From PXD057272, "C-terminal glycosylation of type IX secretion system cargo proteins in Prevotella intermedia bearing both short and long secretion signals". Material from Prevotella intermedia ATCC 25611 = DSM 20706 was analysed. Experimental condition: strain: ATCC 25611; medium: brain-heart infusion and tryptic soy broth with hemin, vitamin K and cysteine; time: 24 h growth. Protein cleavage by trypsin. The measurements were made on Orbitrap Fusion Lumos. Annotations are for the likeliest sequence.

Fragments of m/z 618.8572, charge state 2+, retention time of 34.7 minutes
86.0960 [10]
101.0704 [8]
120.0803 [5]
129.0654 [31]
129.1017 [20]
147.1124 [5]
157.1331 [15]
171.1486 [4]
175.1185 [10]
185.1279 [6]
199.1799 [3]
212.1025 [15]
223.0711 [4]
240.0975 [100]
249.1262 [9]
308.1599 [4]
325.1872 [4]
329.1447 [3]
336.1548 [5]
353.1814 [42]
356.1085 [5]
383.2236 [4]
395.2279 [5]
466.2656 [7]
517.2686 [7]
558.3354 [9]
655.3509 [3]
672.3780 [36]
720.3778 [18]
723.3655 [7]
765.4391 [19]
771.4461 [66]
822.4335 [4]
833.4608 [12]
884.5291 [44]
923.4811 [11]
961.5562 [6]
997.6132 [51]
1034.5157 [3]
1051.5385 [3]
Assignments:
ion	m/z
y1 +K	147.1124
y6	771.4461
y7 +I	884.5291
y8 +I	997.6132
b2 +QE[Dehydrated]	240.0975
b3 +I	353.1814
b4 +I	466.2656
y1-H2O	129.1017
b2-NH3	223.0711
b3-NH3	336.1548
a1	101.0704
a2	212.1025
a3	325.1872
imm(L/I)	86.0960
imm(F)	120.0803
Shortlist:
1) QE[Dehydrated]IIFNHLIK (0.40)